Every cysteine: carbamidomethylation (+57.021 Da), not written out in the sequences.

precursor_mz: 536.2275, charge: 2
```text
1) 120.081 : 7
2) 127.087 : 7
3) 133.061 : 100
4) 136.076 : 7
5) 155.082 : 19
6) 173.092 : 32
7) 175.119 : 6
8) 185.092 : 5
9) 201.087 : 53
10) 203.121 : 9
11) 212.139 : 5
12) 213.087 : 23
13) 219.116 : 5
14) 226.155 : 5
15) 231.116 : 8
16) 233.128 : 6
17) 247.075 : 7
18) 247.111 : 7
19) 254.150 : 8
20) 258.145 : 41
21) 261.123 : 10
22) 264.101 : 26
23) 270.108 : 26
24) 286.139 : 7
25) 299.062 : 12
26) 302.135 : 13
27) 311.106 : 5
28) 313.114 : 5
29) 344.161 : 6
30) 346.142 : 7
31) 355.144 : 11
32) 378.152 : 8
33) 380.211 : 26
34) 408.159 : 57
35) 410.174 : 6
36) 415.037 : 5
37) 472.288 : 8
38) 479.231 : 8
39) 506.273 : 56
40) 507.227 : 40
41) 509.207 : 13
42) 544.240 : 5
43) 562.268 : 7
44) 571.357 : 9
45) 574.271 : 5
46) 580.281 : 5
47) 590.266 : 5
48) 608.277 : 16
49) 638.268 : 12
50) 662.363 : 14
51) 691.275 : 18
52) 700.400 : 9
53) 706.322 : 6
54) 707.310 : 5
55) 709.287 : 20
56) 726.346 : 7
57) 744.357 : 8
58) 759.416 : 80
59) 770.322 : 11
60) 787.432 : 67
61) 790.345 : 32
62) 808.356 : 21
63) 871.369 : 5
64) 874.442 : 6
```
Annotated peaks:
ion	m/z
y1	133.061
immonium Y	136.076
a2	173.092
b2	201.087
y2-NH3	247.075
y2	264.101
b3	302.135
y3-NH3	346.142
M(+15.99)VM internal	378.152
PYM(+15.99) internal	408.159
YM(+15.99)V internal	410.174
PYM(+15.99)V internal	507.227
TPYM(+15.99) internal	509.207
b5-H2O	544.240
PYM(+15.99)VM internal	638.268
b6-H2O	691.275
y6-CH4SO	706.322
b6	709.287
b7-CH4SO	744.357
y6	770.322
b7-H2O	790.345
b7	808.356
y7	871.369
Possible identities: {"AETPYM(+15.99)VMN": "90%", "AETP(+15.99)YMVMN": "10%"}
Modifications: oxidation on M6 | Monoisotopic mass: 1070.4413 Da | Mass error: -0.8 ppm | Bonds covered: 5 of 8 | Taxon: Homo sapiens | Observed mass: 1070.440 Da

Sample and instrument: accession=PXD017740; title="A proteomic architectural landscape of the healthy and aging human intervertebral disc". The sample was prepared from Homo sapiens. Recorded for this sample: material: intervertebral disc; extract: 4M guanidine hydrochloride extract, tryptic peptides; fraction: high pH reversed-phase fraction 2. For digestion, trypsin was used. The spectra come from Orbitrap Fusion Lumos, and fragmentation was by HCD.